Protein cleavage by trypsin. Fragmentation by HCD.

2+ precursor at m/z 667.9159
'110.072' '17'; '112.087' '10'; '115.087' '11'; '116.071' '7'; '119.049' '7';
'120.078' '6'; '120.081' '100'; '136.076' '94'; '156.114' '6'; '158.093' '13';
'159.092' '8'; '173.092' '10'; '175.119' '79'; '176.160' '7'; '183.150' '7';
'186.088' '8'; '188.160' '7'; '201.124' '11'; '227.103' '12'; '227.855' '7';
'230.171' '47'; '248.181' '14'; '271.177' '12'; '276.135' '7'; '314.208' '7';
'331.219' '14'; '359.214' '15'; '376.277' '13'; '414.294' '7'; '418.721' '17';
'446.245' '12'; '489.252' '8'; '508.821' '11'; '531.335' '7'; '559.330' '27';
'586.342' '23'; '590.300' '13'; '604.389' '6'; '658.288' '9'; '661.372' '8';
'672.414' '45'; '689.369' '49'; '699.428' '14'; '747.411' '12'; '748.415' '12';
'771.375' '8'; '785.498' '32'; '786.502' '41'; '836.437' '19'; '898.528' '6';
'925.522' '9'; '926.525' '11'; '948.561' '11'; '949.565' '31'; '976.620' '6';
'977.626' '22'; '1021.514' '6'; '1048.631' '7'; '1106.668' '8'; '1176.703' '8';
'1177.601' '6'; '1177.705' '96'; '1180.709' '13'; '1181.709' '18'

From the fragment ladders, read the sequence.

The precursor is at m/z 667.9159, its charge is 2+, and its neutral mass is 1333.817 Da.

Stepping through the b ions from the N-terminus, beginning from a proton (1.007):
b1 359.214: +358.207 = E with the terminal +229.16
b2 446.245: +87.031 = S
b3 559.330: +113.085 = L/I
b4 672.414: +113.084 = L/I
b5 785.498: +113.084 = L/I
b6 948.561: +163.063 = Y
End of the b ladder to MH+ - H2O: 368.25 = a gap that this step does not resolve

Putting the steps together: [+229.1629]-ESLLLY<gap 368.25>. This is not a full sequence. I and L are not distinguished.

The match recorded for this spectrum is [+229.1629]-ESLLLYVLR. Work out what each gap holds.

368.25: VLR, 368.254 by calculation
The peptide's calculated mass is 1333.817 Da.

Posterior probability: 99%
Annotation:
136.076	immonium Y
175.119	y1
230.171	intact tag
672.414	b4
785.498	b5
559.330	b3
359.214	b1
331.219	a1
158.093	y1-NH3
271.177	y2-NH3
446.245	b2
948.561	b6
112.087	immonium R-NH3
531.335	a3
314.208	internal-SLL
976.620	y8